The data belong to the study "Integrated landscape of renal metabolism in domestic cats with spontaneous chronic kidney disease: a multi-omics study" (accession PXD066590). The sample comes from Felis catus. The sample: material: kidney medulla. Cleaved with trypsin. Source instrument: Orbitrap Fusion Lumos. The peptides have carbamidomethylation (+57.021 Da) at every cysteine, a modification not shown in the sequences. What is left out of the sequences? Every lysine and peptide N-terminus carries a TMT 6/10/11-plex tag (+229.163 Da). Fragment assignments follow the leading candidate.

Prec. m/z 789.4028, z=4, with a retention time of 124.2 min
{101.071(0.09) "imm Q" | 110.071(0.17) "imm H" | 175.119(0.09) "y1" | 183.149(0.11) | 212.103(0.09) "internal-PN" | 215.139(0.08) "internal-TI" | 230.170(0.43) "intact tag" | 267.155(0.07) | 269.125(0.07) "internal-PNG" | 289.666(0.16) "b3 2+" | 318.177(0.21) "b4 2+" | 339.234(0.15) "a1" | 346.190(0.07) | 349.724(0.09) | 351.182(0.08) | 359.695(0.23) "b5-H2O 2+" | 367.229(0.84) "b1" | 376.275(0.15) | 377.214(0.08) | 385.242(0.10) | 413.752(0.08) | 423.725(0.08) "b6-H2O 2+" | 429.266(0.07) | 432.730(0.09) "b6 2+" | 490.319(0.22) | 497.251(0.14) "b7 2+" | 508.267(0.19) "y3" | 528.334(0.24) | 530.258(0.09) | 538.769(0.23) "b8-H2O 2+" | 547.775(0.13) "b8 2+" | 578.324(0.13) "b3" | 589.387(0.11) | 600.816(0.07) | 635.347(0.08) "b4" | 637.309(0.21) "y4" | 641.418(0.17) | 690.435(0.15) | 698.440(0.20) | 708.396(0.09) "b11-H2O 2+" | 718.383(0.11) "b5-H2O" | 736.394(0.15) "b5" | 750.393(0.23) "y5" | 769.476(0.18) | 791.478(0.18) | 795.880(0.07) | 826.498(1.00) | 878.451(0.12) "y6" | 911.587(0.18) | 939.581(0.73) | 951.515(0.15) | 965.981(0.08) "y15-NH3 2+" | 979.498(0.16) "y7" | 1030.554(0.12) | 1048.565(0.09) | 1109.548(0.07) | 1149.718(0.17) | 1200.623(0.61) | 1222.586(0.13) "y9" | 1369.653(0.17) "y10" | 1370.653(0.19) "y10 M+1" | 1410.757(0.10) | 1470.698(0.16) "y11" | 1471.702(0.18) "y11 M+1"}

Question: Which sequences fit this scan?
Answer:
  HPNGTQETILLNHTFNETQIEWFR	very strong, 99%